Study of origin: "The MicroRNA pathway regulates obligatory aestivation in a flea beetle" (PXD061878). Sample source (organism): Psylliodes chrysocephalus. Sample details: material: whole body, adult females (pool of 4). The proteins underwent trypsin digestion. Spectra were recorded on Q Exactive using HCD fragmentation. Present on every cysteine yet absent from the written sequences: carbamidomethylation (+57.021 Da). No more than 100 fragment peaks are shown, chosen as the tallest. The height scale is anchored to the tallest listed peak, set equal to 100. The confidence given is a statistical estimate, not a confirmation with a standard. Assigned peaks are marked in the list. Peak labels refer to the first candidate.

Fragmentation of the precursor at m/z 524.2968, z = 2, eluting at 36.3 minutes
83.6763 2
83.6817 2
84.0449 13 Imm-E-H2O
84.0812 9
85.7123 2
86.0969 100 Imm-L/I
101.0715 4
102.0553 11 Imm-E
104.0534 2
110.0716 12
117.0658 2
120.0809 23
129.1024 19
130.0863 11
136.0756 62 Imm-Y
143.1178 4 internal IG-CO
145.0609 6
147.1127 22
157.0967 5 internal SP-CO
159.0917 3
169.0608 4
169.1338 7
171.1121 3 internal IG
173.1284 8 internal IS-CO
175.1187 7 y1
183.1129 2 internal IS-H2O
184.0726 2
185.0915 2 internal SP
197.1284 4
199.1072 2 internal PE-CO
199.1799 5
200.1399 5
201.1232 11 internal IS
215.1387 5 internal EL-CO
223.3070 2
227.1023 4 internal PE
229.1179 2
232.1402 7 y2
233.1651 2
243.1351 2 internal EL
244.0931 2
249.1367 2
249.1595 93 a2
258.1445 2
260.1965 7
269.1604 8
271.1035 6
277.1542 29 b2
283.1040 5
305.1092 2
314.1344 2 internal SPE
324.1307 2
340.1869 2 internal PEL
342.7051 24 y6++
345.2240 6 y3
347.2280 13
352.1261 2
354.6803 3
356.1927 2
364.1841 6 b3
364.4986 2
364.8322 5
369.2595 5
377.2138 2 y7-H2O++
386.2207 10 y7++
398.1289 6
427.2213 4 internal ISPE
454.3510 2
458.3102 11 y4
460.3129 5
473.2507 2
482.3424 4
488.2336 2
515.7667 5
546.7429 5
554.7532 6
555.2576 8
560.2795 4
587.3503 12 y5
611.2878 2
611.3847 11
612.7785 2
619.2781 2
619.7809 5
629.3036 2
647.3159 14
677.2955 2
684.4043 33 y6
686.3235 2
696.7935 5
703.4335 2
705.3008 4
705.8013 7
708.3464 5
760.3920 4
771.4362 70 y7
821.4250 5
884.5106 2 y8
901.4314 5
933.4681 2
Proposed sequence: YISPELIGR (firm)
Modifications: none
Formula: C48H78N12O14
Precursor error: +2.9 ppm
Bonds covered: 8 of 8
Observed mass: 1046.579 Da
Order not shown by the fragments: none